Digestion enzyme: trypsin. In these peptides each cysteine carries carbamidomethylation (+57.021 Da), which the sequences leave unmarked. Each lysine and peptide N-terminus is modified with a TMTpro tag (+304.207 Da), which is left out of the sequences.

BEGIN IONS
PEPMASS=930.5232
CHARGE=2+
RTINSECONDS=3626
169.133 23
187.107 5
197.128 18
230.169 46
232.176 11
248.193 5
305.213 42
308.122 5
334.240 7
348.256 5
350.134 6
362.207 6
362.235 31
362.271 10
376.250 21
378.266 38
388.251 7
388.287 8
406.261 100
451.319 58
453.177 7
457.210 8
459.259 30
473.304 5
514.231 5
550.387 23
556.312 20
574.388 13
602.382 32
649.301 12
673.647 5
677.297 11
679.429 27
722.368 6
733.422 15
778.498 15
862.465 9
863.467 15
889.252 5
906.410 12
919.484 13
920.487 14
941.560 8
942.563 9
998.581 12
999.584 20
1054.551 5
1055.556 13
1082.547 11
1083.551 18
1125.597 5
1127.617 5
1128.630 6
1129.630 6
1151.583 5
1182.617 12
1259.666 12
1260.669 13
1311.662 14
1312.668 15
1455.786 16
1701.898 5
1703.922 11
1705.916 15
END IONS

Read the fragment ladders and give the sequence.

The neutral mass of the precursor (m/z 930.5232, 2+) is 1859.032 Da.

y series read C-terminus first; origin at water plus a proton (19.018):
y1 451.319: +432.301 = K(+304.21)
y2 550.387: +99.068 = V
y3 679.429: +129.042 = E
y4 778.498: +99.069 = V
y5 941.560: +163.062 = Y
y6 998.581: +57.021 = G
y7 1127.617: +129.036 = E
Last y ion to MH+: 732.42 = an unresolved gap

Here is the b series, read from the N-terminus and starting from a proton (1.007):
b1 406.261: +405.254 = T with the terminal +304.21
b3 602.382: +196.121 = possibly P + V
b4 733.422: +131.040 = M
b5 862.465: +129.043 = E
b6 919.484: +57.019 = G
b7 1082.547: +163.063 = Y

These steps get as far as T<gap 196.121>MEGYVEVK, leaving the gaps open.

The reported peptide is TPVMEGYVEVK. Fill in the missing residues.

Gap 196.121 -> PV (196.121)
The whole peptide comes to 1859.036 Da, against 1859.032 measured.

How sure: 99%
Peak labels: b1 at 406.261; y1 at 451.319; cleaved tag at 305.213; a1 at 378.266; b3 at 602.382; y3 at 679.429; y2 at 550.387; y4 at 778.498; b4 at 733.422; b6 M+1 at 920.487; b6 at 919.484; a3 at 574.388; y6 at 998.581; int. PVMEGY at 677.297; b7 at 1082.547; b5 at 862.465; y5 M+1 at 942.563; int. PVME at 457.210; y5 at 941.560; y7 M+2 at 1129.630; int. EGY at 350.134; y7 M+1 at 1128.630; a7 at 1054.551; int. PVMEG at 514.231; y7 at 1127.617